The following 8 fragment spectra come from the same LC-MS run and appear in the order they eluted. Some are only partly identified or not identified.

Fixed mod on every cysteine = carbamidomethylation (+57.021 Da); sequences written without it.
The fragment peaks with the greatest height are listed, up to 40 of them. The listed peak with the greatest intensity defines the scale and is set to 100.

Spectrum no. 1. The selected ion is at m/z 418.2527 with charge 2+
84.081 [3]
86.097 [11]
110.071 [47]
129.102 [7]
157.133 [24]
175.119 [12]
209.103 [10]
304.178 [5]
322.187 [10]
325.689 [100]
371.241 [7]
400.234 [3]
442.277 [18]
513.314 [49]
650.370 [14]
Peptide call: AIHAAPVR via the M+1 peak (high, 99%)
Assigned peaks: 175.12 [y1]; 371.24 [y3]; 442.28 [y4]; 513.31 [y5]; 650.37 [y6]; 325.69 [y6^2]; 322.19 [b3]; 304.18 [b3-18]; 157.13 [a2]; 209.10 [int HA]; 86.10 [imm. L/I]; 110.07 [imm. H]

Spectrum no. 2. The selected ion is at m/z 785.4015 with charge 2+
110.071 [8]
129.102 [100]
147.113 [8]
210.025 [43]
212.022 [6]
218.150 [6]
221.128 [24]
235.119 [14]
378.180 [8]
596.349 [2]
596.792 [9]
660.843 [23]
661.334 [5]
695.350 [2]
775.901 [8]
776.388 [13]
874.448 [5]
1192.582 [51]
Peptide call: TFKPERDGLFCAK via the M+1 peak (high, 99%)
Assigned peaks: 147.11 [y1]; 218.15 [y2]; 378.18 [y3]; 695.35 [y6]; 1192.58 [y10]; 596.79 [y10^2]; 660.84 [y11^2]; 874.45 [b7]; 129.10 [y1-18]; 221.13 [a2]; 775.90 [precursor-18^2]; 776.39 [precursor-17^2]

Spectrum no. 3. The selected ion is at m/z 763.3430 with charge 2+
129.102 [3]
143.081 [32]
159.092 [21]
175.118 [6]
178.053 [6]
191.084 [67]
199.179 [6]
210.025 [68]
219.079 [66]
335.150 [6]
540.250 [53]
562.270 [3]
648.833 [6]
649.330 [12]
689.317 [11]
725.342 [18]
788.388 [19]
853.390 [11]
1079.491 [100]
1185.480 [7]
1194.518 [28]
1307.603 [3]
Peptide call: AM(+15.99)LDPEQYQVCR (medium, 75%); alternatively SMLDPEQYQVCR (very low, 15%)
Another sequence also explains some of the peaks.
Assigned peaks under the best match: 175.12 [y1]; 335.15 [y2]; 562.27 [y4]; 725.34 [y5]; 853.39 [y6]; 1079.49 [y8]; 540.25 [y8^2]; 1194.52 [y9]; 1307.60 [y10]; 219.08 [b2]; 191.08 [a2]

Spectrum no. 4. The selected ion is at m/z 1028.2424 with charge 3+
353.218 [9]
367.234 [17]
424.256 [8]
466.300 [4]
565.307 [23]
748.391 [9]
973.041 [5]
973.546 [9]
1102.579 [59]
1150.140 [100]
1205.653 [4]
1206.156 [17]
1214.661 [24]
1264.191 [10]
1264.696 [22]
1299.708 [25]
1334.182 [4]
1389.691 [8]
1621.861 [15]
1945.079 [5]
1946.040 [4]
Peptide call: AILSVAVEPVASPLISQTLAGEELKPSPHK via the M+1 peak (low, 60%)
Assigned peaks: 565.31 [y5]; 1621.86 [y15]; 1945.08 [y18]; 973.04 [y18^2]; 1150.14 [y22^2]; 1214.66 [y23^2]; 1264.19 [y24^2]; 1299.71 [y25^2]; 1205.65 [y23-18^2]; 1206.16 [y23-17^2]; 367.23 [b4-18]; 466.30 [b5-18]; 973.55 [y18^2+i]; 1264.70 [y24^2+i]

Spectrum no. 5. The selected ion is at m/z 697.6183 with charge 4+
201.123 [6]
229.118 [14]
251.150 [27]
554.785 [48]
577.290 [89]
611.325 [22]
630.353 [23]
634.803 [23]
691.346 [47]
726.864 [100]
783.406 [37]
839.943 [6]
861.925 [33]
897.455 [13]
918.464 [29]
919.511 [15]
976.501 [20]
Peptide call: LDEKVIHSADLIALDGVEEGGFFRR via the M+1 peak (fairly high, 90%)
Assigned peaks: 577.29 [y10^2]; 634.80 [y11^2]; 691.35 [y12^2]; 726.86 [y13^2]; 783.41 [y14^2]; 839.94 [y15^2]; 897.46 [y16^2]; 976.50 [y18^2]; 229.12 [b2]; 554.79 [b10^2]; 611.33 [b11^2]; 201.12 [a2]; 251.15 [int IH]

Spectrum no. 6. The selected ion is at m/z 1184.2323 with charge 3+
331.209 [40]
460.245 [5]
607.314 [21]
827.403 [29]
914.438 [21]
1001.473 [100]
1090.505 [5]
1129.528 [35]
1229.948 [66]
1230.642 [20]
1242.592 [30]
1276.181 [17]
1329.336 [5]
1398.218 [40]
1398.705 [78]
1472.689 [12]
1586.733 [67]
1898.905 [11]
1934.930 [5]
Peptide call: MVSFKPGTPYDSELVAELNNDLQSSGYFEGVR via the M+1 peak (low, 50%); alternatively MVSFKPGTPYDSELVAELNN(+0.98)DLQSSGYFEGVR (very low, 30%); alternatively MVSFKPGTPYDSELVAELN(+0.98)NDLQSSGYFEGVR (very low, 10%)
The 1 Da shift has two readings: isotope or deamidation.
Assigned peaks under the best match: 331.21 [y3]; 460.25 [y4]; 607.31 [y5]; 827.40 [y7]; 914.44 [y8]; 1001.47 [y9]; 1129.53 [y10]; 1242.59 [y11]; 1898.91 [y17]

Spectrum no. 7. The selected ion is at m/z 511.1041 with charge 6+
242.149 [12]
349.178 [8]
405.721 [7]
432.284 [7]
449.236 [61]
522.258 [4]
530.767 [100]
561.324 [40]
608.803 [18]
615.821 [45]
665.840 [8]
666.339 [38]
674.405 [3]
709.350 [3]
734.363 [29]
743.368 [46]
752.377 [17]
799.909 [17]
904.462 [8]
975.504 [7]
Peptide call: IISHEEIEHQISSILTGLYSLGGHRDR via the M+1 peak (fairly high, 85%)
Assigned peaks: 349.18 [y6^2]; 405.72 [y7^2]; 449.24 [y8^2]; 530.77 [y9^2]; 615.82 [y11^2]; 666.34 [y12^2]; 709.35 [b6]; 608.80 [b10^2]; 752.38 [b13^2]; 522.26 [y9-17^2]; 743.37 [b13-18^2]; 799.91 [b14-18^2]; 242.15 [int QI]

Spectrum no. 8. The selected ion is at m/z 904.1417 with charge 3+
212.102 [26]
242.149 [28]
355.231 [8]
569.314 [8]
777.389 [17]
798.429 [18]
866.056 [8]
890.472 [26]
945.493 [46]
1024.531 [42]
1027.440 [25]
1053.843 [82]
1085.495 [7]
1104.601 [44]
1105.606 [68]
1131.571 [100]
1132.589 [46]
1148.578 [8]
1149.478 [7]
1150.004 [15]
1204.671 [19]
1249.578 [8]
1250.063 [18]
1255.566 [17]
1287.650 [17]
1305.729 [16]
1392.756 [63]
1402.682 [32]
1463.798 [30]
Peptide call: NVLKDLDPELAVDGVWDNLEVVTR via the M+1 peak (fairly high, 90%)
Assigned peaks: 945.49 [y8]; 1131.57 [y9]; 1287.65 [y11]; 1402.68 [y12]; 798.43 [b7]; 1024.53 [b9]; 569.31 [b10^2]

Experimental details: The biological source of the sample is Pseudomonas putida KT2440. The digesting enzyme was trypsin. Note that the instrument was LTQ Orbitrap XL.